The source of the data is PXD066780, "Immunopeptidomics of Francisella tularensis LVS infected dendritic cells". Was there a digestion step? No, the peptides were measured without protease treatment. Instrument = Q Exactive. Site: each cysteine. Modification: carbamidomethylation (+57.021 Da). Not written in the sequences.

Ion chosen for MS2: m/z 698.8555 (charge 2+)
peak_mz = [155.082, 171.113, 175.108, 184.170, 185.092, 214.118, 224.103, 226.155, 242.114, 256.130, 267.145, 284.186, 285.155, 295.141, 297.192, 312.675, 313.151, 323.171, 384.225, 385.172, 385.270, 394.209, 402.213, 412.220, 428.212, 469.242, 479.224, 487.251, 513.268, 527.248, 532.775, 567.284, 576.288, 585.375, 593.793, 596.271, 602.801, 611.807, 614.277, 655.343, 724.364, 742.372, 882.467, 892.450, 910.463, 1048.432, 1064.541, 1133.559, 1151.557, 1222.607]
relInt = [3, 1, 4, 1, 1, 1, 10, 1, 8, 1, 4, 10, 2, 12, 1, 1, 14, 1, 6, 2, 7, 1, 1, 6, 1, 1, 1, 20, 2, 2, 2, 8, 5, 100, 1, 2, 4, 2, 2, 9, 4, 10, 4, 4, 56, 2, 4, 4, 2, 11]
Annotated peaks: y2 +VG = 175.11, y6 = 487.25, b2 +KP = 226.16, b4 +TG = 384.23, b5 +E = 513.27, b7 +AA = 655.34, b8 +S = 742.37, b10 +PA = 910.46, b12 +PG = 1064.54, b12++ = 532.78, b13++ +S = 576.29, b14 +A = 1222.61, b14++ = 611.81, y6-H2O = 469.24, b6-NH3 = 567.28, b8-H2O = 724.36, b10-H2O = 892.45, b13-H2O = 1133.56, b14-H2O++ = 602.80, a10 = 882.47, int PG = 155.08, int AV = 171.11, int SP = 185.09, int PGS-H2O = 224.10, int PGS = 242.11, int PTG = 256.13, int APGS = 313.15, int PAPG = 323.17, int PTGE = 385.17, int PGSAV = 412.22, int PTGEAA = 527.25
Proposed peptide: KPTGEAASPAPGSAVG (confidence 0.99)
Calculated mass: 1395.6994 Da
Error: -2.1 ppm
Intensity explained: 58%
Protein: Talin rod domain-containing protein 1 (Tlnrd1, Q9ERE8)
Position in protein: 8-23
Observed mass: 1395.696 Da